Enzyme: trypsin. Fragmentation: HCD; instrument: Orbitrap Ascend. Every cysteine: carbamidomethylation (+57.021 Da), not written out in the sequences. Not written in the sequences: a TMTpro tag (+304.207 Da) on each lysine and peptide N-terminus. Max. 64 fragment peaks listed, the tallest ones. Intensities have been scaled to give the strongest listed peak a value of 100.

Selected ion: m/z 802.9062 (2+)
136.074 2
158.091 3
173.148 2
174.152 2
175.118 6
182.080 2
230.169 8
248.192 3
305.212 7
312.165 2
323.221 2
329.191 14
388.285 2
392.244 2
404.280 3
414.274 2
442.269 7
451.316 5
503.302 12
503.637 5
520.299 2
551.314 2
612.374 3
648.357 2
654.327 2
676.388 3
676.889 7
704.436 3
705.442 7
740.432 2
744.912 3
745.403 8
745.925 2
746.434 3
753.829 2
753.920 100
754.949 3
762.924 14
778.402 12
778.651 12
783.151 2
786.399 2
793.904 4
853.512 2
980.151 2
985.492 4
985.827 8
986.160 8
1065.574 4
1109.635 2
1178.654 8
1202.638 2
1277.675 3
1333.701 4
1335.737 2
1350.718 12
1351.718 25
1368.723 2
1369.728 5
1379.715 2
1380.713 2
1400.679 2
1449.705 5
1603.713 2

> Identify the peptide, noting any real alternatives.
HGLQLGAQS[+79.9663]PGR 99%

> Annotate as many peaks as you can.
158.091 y1-NH3
175.118 y1
305.212 tag ion
312.165 y3-NH3
329.191 y3
414.274 a1
442.269 b1
612.374 b3
654.327 y7-H3PO4
740.432 b4
753.920 parent-H3PO4 2+
793.904 parent-H2O 2+
853.512 b5
1065.574 y11-H3PO4
1109.635 b8
1178.654 b9-H3PO4

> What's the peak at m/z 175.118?
The ion observed at m/z 175.118 is y1. It represents the last residue (R), charge 1+.

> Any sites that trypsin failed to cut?
It has none.